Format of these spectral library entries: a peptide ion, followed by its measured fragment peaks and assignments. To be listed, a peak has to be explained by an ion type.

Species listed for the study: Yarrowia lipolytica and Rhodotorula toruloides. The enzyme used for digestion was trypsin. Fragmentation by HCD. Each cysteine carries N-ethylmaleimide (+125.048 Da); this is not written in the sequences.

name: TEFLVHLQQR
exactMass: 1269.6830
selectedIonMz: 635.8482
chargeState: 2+
msms:
- {moz: 110.071, intensity: 7, ion: "imm(H)"}
- {moz: 120.080, intensity: 9, ion: "imm(F)"}
- {moz: 203.102, intensity: 13, ion: "a2"}
- {moz: 231.096, intensity: 48, ion: "b2"}
- {moz: 261.159, intensity: 8, ion: "internal FL"}
- {moz: 341.194, intensity: 9, ion: "y5²⁺"}
- {moz: 378.166, intensity: 51, ion: "b3"}
- {moz: 390.205, intensity: 8, ion: "internal EFL"}
- {moz: 390.727, intensity: 10, ion: "y6²⁺"}
- {moz: 431.236, intensity: 17, ion: "y3"}
- {moz: 447.271, intensity: 11, ion: "y7²⁺"}
- {moz: 463.254, intensity: 11, ion: "a4"}
- {moz: 489.271, intensity: 15, ion: "internal EFLV"}
- {moz: 491.250, intensity: 21, ion: "b4"}
- {moz: 520.803, intensity: 59, ion: "y8²⁺"}
- {moz: 544.320, intensity: 31, ion: "y4"}
- {moz: 585.323, intensity: 11, ion: "y9²⁺"}
- {moz: 681.378, intensity: 100, ion: "y5"}
- {moz: 780.445, intensity: 63, ion: "y6"}
- {moz: 893.528, intensity: 40, ion: "y7"}
- {moz: 1040.595, intensity: 27, ion: "y8"}
ID confidence: confident, 99%

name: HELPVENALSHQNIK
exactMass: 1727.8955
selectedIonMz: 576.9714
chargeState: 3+
msms:
- {moz: 110.070, intensity: 100, ion: "imm(H)"}
- {moz: 129.100, intensity: 45, ion: "y1-H2O"}
- {moz: 130.084, intensity: 27, ion: "y1-NH3"}
- {moz: 147.110, intensity: 45, ion: "y1"}
- {moz: 267.106, intensity: 39, ion: "b2"}
- {moz: 362.177, intensity: 32, ion: "b3-H2O"}
- {moz: 380.187, intensity: 35, ion: "b3"}
- {moz: 410.203, intensity: 20, ion: "b7²⁺"}
- {moz: 445.720, intensity: 23, ion: "b8²⁺"}
- {moz: 571.284, intensity: 64, ion: "precursor-NH3³⁺"}
- {moz: 639.352, intensity: 26, ion: "y5"}
- {moz: 675.353, intensity: 55, ion: "y12²⁺"}
- {moz: 705.349, intensity: 24, ion: "b6"}
- {moz: 726.374, intensity: 75, ion: "y6"}
- {moz: 731.895, intensity: 33, ion: "y13²⁺"}
- {moz: 819.389, intensity: 35, ion: "b7"}
- {moz: 839.466, intensity: 31, ion: "y7"}
- {moz: 890.425, intensity: 33, ion: "b8"}
ID confidence: confident, 99%